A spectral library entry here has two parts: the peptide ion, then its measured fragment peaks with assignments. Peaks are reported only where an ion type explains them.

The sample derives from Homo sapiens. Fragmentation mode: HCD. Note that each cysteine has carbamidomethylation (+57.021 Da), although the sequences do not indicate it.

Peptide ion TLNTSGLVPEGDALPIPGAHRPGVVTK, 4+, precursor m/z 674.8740
129.102 50 y1-H2O
147.113 51 y1
183.149 202 int LP-CO
187.144 167 a2
199.107 98 int PE-CO
211.144 99 int LP
215.139 57 b2
216.098 58 int NT
227.102 151 int PE
244.092 57 int GDA
248.160 66 y2
258.145 34 int SGL
284.124 66 int PEG
329.181 40 b3
399.150 258 int PEGD
436.253 32 int PIPGA
470.187 129 int PEGDA
550.818 37 y11-H2O 2+
551.319 40 y11-H2O 2+ isotope
559.824 999 y11 2+
583.271 135 int PEGDAL
600.372 52 y6
616.366 27 y12 2+
637.686 230 y19 3+
664.893 458 y13 2+
669.357 88 b7-H2O
687.365 71 b7
721.434 91 y14 2+
756.953 51 y15 2+
768.425 84 b8-H2O
769.411 137 b8-NH3
786.435 89 b8
814.467 30 y16 2+
842.977 117 y17 2+
843.479 138 y17 2+ isotope
893.531 39 y8
907.501 49 y18 2+
956.025 151 y19 2+
1118.642 341 y11
1255.620 34 b13
1328.776 115 y13
How sure: very high

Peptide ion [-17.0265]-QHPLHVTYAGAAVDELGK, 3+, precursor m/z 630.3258
101.071 56 imm(Q)
102.055 47 imm(E)
110.072 561 imm(H)
129.066 115 int AG
129.102 361 y1-H2O
130.086 212 y1-NH3
136.076 999 imm(Y)
143.118 127 int AV-CO
147.112 352 y1
171.113 46 int AV
173.129 126 int VT-CO
200.103 58 int AGA
201.124 215 int VT
204.134 150 y2
207.113 283 int YA-CO
221.103 321 a2
235.106 82 int YA
249.098 344 b2
317.218 125 y3
389.702 269 b7-H2O 2+
398.707 129 b7 2+
446.258 48 y4
471.236 123 b8-H2O 2+
480.239 58 b8 2+
515.760 131 b9 2+
544.269 221 b10 2+
561.288 198 y5
568.296 122 a5
579.791 100 b11 2+
580.290 117 b11 2+ isotope
596.295 217 b5
615.300 46 b12 2+
660.353 215 y6
695.360 60 b6
731.397 239 y7
778.400 250 b7-H2O
796.409 116 b7
802.426 46 y8
859.448 360 y9
930.480 156 y10
941.462 52 b8-H2O
959.477 50 b8
1087.533 61 b10
How sure: very high